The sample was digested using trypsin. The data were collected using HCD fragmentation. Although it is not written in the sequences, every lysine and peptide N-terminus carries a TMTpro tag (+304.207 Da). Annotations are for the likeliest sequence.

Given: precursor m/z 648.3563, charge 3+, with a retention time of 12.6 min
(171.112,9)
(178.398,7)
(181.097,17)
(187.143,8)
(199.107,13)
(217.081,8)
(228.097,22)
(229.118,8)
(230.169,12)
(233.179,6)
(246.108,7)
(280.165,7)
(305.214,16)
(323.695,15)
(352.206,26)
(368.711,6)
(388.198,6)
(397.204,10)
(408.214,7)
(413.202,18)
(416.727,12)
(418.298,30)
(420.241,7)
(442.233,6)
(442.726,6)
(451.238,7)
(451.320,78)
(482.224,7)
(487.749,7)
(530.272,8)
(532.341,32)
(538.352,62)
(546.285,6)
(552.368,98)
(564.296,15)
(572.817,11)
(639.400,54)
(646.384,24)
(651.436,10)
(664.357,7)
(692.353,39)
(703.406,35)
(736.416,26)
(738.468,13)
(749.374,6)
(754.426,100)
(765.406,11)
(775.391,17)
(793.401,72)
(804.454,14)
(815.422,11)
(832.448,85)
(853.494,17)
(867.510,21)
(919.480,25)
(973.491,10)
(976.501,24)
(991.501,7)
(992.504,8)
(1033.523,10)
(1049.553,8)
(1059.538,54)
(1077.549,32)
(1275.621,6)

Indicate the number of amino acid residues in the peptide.
13 residues.

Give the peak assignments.
intact tag = 305.214, int(PTVD) = 413.202, b1 = 420.241, y1 = 451.320, b3-H2O = 546.285, y2 = 552.368, b3 = 564.296, y3 = 651.436, a4 = 664.357, b4 = 692.353, y4 = 738.468, a5 = 765.406, b5-H2O = 775.391, b5 = 793.401, y5 = 853.494, b7-H2O = 973.491, b7 = 991.501, b7 isotope = 992.504

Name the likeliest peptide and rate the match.
DGSQTPTVDSVTK [confident, 99%]

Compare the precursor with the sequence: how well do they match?
The calculated m/z equals 648.3574; accordingly, the error equals -1.7 ppm.

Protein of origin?
Transcription initiation factor IIF subunit alpha (TFG1, P41895), residues 196 to 208.

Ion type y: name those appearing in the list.
y1, y2, y3, y4 and y5.